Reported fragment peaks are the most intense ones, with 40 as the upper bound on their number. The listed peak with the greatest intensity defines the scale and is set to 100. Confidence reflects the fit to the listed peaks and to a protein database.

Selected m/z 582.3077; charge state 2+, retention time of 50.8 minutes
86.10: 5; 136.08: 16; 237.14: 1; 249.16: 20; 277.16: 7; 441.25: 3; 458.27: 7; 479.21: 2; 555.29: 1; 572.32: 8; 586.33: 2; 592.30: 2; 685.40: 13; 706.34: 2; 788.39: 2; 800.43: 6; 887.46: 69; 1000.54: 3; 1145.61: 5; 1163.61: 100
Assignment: YISDINPRSV (99%)
Mods: none
Chemical formula: C51H82N14O17
Error: +2.2 ppm
Matched intensity: 96%
Cleavages seen: 6 of 9
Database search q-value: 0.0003
From protein: Tyrosine-protein phosphatase non-receptor type 13 (PTPN13, Q12923)
Taxon: Homo sapiens
Stretches of unproven order: P7-V10
Peaks accounted for:
1163.61: prec
887.46: y8
249.16: a2
136.08: Imm-Y
685.40: y6
572.32: y5
277.16: b2
458.27: y4
800.43: y7
86.10: Imm-L/I
1000.54: y9
441.25: y4-17
592.30: b5
479.21: b4
706.34: b6
555.29: y5-17

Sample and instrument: The sample comes from Homo sapiens. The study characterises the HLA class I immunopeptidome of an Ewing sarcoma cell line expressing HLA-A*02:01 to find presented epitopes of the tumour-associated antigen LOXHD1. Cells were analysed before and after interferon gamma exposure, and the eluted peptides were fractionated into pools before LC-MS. Sample details: run type: fraction series; strain: SK-N-MC expressing HLA-A*02:01; material: cells; health: Ewing sarcoma; treatment: untreated; extract: HLA class I peptides (bb7.2 immunoprecipitation); fraction: 7. Undigested sample; no protease applied. Acquisition was done on Orbitrap Fusion.